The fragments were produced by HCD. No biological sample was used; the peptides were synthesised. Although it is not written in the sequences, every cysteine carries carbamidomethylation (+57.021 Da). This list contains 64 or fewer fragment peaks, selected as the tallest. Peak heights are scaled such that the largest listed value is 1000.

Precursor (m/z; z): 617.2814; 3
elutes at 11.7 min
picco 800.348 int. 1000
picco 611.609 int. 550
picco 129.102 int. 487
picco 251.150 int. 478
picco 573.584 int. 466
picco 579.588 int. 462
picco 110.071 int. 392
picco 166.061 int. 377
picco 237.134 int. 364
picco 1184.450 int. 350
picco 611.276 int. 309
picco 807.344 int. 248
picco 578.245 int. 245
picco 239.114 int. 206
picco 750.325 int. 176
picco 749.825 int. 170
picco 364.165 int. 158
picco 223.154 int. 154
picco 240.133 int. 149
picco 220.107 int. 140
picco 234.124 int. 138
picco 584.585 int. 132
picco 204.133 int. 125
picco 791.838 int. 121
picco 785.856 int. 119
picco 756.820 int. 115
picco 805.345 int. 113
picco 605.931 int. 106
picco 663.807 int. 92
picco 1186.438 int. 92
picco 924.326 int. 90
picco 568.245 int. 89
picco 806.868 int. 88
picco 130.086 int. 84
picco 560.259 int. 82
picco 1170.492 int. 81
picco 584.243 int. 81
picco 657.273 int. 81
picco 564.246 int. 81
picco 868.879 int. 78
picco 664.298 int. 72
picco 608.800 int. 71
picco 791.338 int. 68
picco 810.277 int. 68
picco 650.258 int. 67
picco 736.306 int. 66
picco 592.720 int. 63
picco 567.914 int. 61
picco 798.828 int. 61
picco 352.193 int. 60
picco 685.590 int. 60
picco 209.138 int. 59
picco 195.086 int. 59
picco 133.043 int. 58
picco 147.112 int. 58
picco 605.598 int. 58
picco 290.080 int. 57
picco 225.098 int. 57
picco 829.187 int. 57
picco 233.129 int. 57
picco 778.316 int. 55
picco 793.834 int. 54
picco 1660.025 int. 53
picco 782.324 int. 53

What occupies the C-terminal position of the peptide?
Lysine, K.

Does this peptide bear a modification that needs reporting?
No, none to report.

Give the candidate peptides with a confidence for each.
IHTGDRPYKCEECGK
Certainty: confident

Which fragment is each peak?
110.071 is immonium H; 129.102 is y1-H2O; 130.086 is y1-NH3; 133.043 is immonium C(cam); 147.112 is y1; 204.133 is y2; 223.154 is a2; 251.150 is b2; 364.165 is y3; 579.588 is y14+++; 611.276 is prec-H2O+++; 611.609 is prec-NH3+++; 749.825 is y12++; 750.325 is y12++ isotope; 791.338 is y13-H2O++; 791.838 is y13-NH3++; 800.348 is y13++; 868.879 is y14++; 1170.492 is y9